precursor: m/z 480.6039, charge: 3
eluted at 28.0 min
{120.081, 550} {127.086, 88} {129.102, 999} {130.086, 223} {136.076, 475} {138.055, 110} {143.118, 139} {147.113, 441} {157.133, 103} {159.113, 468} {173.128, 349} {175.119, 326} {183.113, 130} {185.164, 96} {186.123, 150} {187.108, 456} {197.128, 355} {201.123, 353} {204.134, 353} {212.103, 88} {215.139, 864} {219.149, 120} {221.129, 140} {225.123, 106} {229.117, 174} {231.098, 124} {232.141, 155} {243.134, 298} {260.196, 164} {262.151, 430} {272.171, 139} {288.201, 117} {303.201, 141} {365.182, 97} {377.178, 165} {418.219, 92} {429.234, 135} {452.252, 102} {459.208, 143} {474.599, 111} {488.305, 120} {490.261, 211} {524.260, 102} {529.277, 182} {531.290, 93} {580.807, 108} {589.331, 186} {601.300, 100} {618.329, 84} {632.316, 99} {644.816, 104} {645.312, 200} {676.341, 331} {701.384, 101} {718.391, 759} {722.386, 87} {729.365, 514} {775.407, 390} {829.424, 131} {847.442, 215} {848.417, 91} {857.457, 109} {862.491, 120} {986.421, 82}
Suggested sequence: QLDLIKPNQQSR
Probability correct: 90%
Mods: none
Elemental formula: C61H106N20O20
Monoisotopic mass: 1438.7892 Da
Precursor mass error: +0.4 ppm
Matched intensity: 14%
Measured neutral mass: 1438.790 Da
Residues whose order the peaks leave open: Q1-I5, N8-Q10
Peak identities: y_1 (175.119) | b_2-NH3 (225.123) | y_2 (262.151) | y_6++ (365.182) | y_7++ (429.234) | b_4-H2O (452.252) | precursor-H2O+++ (474.599) | y_5 (632.316) | y_6 (729.365) | y_7 (857.457)

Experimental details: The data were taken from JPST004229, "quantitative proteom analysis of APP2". The biological source of the sample is Arabidopsis thaliana. The study examines how Rubisco large subunit (RbcL) in Arabidopsis is processed at its N-terminus by chloroplast aminopeptidases (MetAP1C, AMPP2) and the acetyltransferase GNAT7. It asks how disrupting this pathway affects Rubisco assembly, stimulation and stability. This dataset is a quantitative proteome analysis related to AMPP2. Digestion was done with trypsin. The peptide ions were fragmented by HCD; the mass spectrometer was Orbitrap Exploris 480.